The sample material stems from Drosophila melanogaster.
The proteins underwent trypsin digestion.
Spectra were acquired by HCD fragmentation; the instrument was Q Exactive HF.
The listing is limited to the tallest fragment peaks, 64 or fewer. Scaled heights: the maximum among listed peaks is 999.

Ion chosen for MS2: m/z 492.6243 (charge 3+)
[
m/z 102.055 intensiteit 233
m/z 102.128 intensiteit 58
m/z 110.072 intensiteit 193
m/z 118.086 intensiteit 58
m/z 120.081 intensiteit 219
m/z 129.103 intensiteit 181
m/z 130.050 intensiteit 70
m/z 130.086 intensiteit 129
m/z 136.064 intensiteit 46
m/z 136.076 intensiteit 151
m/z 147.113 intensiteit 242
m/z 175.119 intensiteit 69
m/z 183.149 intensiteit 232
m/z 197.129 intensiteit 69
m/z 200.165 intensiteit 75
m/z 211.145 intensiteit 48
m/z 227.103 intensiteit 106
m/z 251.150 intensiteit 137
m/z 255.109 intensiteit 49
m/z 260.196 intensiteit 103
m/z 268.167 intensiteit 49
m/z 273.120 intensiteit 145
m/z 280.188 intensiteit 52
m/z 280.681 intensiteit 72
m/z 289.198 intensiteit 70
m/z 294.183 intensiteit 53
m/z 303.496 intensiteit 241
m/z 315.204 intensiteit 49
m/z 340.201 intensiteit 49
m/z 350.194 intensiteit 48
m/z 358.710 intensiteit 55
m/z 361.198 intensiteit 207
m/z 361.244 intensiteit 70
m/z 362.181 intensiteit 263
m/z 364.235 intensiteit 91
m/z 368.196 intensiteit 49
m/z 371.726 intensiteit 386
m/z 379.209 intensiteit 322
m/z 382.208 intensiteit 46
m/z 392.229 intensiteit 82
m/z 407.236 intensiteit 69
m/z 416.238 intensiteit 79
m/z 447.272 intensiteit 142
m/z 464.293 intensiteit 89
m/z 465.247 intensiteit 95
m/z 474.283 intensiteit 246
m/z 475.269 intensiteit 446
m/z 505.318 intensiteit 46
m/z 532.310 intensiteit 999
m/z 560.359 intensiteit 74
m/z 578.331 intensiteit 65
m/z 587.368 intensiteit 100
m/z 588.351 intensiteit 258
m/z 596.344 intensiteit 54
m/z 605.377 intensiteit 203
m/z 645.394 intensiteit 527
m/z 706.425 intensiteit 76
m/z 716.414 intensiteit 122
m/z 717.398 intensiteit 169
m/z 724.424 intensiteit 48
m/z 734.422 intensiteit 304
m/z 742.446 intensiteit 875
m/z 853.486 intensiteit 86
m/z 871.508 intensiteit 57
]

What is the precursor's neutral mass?
Result 1474.851 Da; calc: (m/z − 1.00728) × 3.

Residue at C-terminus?
Lysine [K].

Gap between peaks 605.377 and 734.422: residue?
The interval measures 129.045 and matches glutamate (E), residue mass 129.043.

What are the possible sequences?
QLHLLEPLGNTLK - near certain, 99%

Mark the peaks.
147.11 (y1), 260.20 (y2), 361.24 (y3), 532.31 (y5), 645.39 (y6), 742.45 (y7), 371.73 (y7^2), 379.21 (b3), 605.38 (b5), 734.42 (b6), 416.24 (b7^2), 129.10 (y1-H2O), 130.09 (y1-NH3), 853.49 (y8-H2O), 361.20 (b3-H2O), 362.18 (b3-NH3), 474.28 (b4-H2O), 475.27 (b4-NH3), 587.37 (b5-H2O), 588.35 (b5-NH3), 294.18 (b5-H2O^2), 716.41 (b6-H2O), 717.40 (b6-NH3), 358.71 (b6-H2O^2), 407.24 (b7-H2O^2), 706.43 (a6), 183.15 (int. PL-CO), 211.15 (int. PL), 227.10 (int. EP), 251.15 (int. LH), 255.11 (int. GNT-H2O), 268.17 (int. PLG), 273.12 (int. GNT), 364.24 (int. LHL), 382.21 (int. PLGN), 596.34 (int. PLGNTL), 102.06 (immonium E), 110.07 (immonium H)

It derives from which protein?
Proteasome-associated protein ECM29 homolog (CG8858, Q9V677), residues 687 to 699.